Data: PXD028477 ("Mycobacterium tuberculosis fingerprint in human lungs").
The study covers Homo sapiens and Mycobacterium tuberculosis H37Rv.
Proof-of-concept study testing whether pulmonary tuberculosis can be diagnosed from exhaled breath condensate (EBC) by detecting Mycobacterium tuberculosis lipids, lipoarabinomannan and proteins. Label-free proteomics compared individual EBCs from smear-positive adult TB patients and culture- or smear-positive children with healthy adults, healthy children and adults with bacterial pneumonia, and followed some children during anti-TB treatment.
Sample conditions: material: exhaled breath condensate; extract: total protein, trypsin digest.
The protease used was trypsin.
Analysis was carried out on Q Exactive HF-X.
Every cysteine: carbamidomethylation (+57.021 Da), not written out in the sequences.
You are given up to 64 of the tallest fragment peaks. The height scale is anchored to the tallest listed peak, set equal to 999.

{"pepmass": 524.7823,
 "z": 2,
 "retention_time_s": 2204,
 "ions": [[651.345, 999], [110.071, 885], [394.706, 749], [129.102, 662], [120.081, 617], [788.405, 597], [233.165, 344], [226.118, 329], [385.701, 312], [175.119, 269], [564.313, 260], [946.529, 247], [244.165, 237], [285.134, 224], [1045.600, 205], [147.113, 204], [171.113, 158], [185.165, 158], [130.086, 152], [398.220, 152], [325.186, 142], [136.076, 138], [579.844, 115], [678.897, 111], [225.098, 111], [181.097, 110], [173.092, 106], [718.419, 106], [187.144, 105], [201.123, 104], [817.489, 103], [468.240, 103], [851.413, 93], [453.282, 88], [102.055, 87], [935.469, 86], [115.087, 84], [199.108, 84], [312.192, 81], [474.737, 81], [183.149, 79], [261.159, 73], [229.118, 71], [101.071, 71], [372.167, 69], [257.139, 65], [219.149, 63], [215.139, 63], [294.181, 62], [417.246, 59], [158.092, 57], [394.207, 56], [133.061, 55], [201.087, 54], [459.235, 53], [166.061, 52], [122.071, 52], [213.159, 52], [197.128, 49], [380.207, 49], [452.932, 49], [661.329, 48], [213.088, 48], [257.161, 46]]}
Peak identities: {"651.345": "y5", "110.071": "immonium H", "394.706": "y6++", "120.081": "immonium F", "788.405": "y6", "233.165": "a2", "385.701": "y6-H2O++", "175.119": "y1", "564.313": "y4", "285.134": "internal FH", "398.220": "b3", "225.098": "internal HS", "468.240": "y7++", "102.055": "immonium E", "935.469": "y7", "261.159": "b2", "372.167": "internal FHS", "257.139": "internal FH-CO", "417.246": "y3", "158.092": "y1-NH3", "459.235": "y7-H2O++", "380.207": "b3-H2O"}
Leading candidate: IFHSFIER, 0.99
Theoretical neutral mass: 1047.5502 Da; Error: -0.1 ppm; Share of listed intensity explained: 56%; Cleavages seen: 6 of 7; Protein's organism: Bos taurus; Cleavage: one end was not made by the enzyme; Residues the ladder does not order: I6-E7